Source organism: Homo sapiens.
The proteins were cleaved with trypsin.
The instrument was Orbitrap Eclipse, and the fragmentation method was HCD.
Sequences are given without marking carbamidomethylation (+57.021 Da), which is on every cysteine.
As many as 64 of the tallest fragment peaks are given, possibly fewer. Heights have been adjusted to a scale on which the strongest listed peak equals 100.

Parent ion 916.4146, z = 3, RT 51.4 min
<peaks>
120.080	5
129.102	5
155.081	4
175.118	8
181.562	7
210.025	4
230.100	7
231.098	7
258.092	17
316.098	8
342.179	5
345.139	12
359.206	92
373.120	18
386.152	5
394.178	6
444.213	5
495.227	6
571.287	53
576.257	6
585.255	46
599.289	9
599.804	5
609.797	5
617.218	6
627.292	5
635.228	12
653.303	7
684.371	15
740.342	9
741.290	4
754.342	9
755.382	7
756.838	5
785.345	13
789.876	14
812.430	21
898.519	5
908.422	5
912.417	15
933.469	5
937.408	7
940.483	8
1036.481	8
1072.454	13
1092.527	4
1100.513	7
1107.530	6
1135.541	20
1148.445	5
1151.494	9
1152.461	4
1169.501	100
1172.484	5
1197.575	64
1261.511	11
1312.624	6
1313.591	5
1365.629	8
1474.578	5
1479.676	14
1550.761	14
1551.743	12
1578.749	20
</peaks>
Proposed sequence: DSTQDSFRVVTENVPCGTTGTTCSK
Estimated probability: 0.99
Mods: only the fixed ones; Molecular formula: C110H179N33O45S2; Mass error: +1.7 ppm; Matched intensity: 43%; Bonds covered: 12 of 24; Protein's organism: Homo sapiens; Observed mass: 2746.222 Da; Order taken from the database: D1-R8, T11-E12, G17-T18, G20-T21, C23-K25
Marked peaks: 120.080: immonium F; 129.102: y(1)-H2O; 394.178: y(3); 444.213: int(VTEN); 495.227: y(4); 576.257: y(11)-H2O++; 585.255: y(11)++; 609.797: b(11)-H2O++; 617.218: b(6)-NH3; 653.303: y(6); 740.342: b(13)++; 754.342: y(7); 789.876: b(14)++; 912.417: y(9); 937.408: b(8); 1036.481: b(9); 1072.454: y(10); 1092.527: y(20)-NH3++; 1135.541: b(10); 1151.494: y(11)-H2O; 1152.461: y(11)-NH3; 1169.501: y(11); 1365.629: b(12); 1479.676: b(13); 1550.761: a(14); 1578.749: b(14)